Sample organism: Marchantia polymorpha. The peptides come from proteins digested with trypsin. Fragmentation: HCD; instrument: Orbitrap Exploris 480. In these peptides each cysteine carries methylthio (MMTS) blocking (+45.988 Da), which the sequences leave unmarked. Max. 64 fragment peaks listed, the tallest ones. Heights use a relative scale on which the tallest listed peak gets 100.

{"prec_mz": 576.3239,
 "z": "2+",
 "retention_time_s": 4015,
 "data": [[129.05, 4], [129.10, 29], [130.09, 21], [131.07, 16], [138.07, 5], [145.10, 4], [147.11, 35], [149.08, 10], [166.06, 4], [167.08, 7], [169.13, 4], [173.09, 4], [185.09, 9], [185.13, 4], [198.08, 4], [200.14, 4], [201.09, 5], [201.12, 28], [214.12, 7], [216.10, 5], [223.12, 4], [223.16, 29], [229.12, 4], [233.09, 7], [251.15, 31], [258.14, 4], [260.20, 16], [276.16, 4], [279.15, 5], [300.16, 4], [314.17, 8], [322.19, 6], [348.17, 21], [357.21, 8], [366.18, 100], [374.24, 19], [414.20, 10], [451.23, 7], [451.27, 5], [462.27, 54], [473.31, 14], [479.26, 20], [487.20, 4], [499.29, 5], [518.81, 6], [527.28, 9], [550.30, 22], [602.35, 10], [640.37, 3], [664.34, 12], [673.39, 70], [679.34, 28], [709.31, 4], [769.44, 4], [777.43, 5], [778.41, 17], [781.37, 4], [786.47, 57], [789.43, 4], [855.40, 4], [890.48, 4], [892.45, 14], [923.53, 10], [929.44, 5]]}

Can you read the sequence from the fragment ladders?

The precursor sits at m/z 576.3239 with charge 2+, so the neutral mass is 1150.633 Da.

The y series goes from the C-terminus, and its starting value is water plus a proton (19.018):
y1 147.11: +128.09 = K
y2 260.20: +113.09 = L/I
y3 374.24: +114.04 = N
y4 473.31: +99.07 = V
y5 602.35: +129.04 = E
y6 673.39: +71.04 = A
y7 786.47: +113.08 = L/I
y8 923.53: +137.06 = H
Whole peptide (MH+) minus the last y ion: 228.11 = a gap (could be D + L/I, or E + V, or M + P, in either order)

b series, reading in from the N-terminus, initial value a proton (1.007):
b2 229.12: +228.11 = a gap (could be D + L/I, or E + V, or M + P, in either order)
b3 366.18: +137.06 = H
b4 479.26: +113.08 = L/I
b5 550.30: +71.04 = A
b6 679.34: +129.04 = E
b7 778.41: +99.07 = V
b8 892.45: +114.04 = N
The gap from the last b ion to the whole peptide (MH+, less water) is 241.18, which corresponds to a gap (could be K + L/I, in either order)

Combined: <gap 228.11>HLAEVNLK. These steps give only the mass of each gap. Read L as L or I.

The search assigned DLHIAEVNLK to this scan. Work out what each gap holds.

228.11 Da is DL, whose residues add up to 228.111.
Total: 1150.635 Da calculated, 1150.633 Da from the precursor.

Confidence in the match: confident, 99%
What each peak is: [(129.10, "y1-H2O"), (130.09, "y1-NH3"), (147.11, "y1"), (173.09, "int. AE-CO"), (185.13, "int. IA"), (201.09, "int. AE"), (201.12, "a2"), (214.12, "int. VN"), (223.16, "int. LH-CO"), (229.12, "b2"), (251.15, "int. LH"), (260.20, "y2"), (300.16, "int. AEV"), (314.17, "int. IAE"), (322.19, "int. HIA"), (348.17, "b3-H2O"), (357.21, "y3-NH3"), (366.18, "b3"), (374.24, "y3"), (414.20, "int. AEVN"), (451.23, "int. HIAE"), (451.27, "a4"), (462.27, "y8²⁺"), (473.31, "y4"), (479.26, "b4"), (518.81, "y9²⁺"), (550.30, "b5"), (602.35, "y5"), (673.39, "y6"), (679.34, "b6"), (769.44, "y7-NH3"), (778.41, "b7"), (786.47, "y7"), (892.45, "b8"), (923.53, "y8")]